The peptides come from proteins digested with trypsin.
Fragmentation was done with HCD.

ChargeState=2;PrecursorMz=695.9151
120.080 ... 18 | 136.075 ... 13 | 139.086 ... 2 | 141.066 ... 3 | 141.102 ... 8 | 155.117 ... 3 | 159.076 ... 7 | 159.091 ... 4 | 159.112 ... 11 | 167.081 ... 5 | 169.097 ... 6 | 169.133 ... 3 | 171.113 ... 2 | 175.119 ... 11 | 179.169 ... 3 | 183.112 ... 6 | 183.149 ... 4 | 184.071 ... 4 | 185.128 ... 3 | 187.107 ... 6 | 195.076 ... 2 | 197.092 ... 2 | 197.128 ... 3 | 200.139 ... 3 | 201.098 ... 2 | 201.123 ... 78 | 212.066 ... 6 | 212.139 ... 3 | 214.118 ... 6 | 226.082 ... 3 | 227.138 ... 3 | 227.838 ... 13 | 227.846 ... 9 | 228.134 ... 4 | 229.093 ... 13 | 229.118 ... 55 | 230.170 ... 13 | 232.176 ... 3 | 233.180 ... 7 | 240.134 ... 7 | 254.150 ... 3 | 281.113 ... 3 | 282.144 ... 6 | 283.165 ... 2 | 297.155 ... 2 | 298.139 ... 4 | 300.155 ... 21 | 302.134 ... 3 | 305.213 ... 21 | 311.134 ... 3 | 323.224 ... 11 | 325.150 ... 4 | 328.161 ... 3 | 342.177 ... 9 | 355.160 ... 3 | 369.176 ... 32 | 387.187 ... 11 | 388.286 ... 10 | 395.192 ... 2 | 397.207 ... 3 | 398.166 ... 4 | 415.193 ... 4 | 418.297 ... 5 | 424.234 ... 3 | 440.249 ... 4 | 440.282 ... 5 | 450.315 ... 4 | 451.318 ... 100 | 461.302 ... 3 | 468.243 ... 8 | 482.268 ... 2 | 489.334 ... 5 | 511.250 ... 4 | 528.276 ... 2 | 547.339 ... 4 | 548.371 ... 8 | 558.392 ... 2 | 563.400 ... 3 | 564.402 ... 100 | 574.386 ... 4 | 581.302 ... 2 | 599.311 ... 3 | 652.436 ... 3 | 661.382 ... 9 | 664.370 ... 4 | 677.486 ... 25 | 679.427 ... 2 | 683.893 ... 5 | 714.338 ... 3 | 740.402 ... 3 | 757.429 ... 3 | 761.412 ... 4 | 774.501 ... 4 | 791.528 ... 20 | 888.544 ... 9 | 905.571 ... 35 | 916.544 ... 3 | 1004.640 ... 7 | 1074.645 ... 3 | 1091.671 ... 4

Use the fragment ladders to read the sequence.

With a charge of 2+, the precursor at m/z 695.9151 amounts to 1389.816 Da as a neutral molecule.

The y ions, taken from the C-terminus, build up from water plus a proton (19.018):
y1 451.318: +432.300 = K(+304.21)
y2 564.402: +113.084 = L/I
y3 677.486: +113.084 = L/I
y4 791.528: +114.042 = N
y5 905.571: +114.043 = N
y6 1004.640: +99.069 = V
y7 1091.671: +87.031 = S
From the end of the y ladder to the whole peptide (MH+): 299.15 = maybe L/I + W; order not shown

b series, read from the N-terminus, starting from a proton (1.007):
b2 229.118: +228.111 = maybe D + L/I, or E + V, or M + P; order not shown
b3 300.155: +71.037 = A
b4 387.187: +87.032 = S
b? 714.338: +327.151 = unidentified residues
Final b -> MH+ less water: 658.47 = unidentified residues

Together the steps give [228.111]ASVNNLLK(+304.21), with each open stretch written as its mass. Any L could be I.

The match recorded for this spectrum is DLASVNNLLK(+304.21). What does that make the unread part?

228.111 = DL (calculated 228.111)
Whole peptide: calculated 1389.815 Da, measured 1389.816.

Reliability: 0.99
Fragment ions: 451.318 (y1 +K(+304.21)); 564.402 (y2 +L); 677.486 (y3 +L); 791.528 (y4 +N); 905.571 (y5 +N); 1004.640 (y6 +V); 1091.671 (y7 +S); 229.118 (b2 +DL); 300.155 (b3 +A); 387.187 (b4 +S); 714.338 (b7 +VNN); 774.501 (y4-17); 888.544 (y5-17); 1074.645 (y7-17); 282.144 (b3-18); 369.176 (b4-18); 468.243 (b5-18); 201.123 (a2); 141.066 (internal AS-18); 159.076 (internal AS); 159.112 (internal SV-28); 169.097 (internal SV-18); 185.128 (internal LA); 187.107 (internal SV); 200.139 (internal NL-28); 201.098 (internal NN-28); 214.118 (internal VN); 228.134 (internal NL); 229.093 (internal NN); 328.161 (internal VNN); 342.177 (internal NNL); 415.193 (internal SVNN); 305.213 (cleaved tag)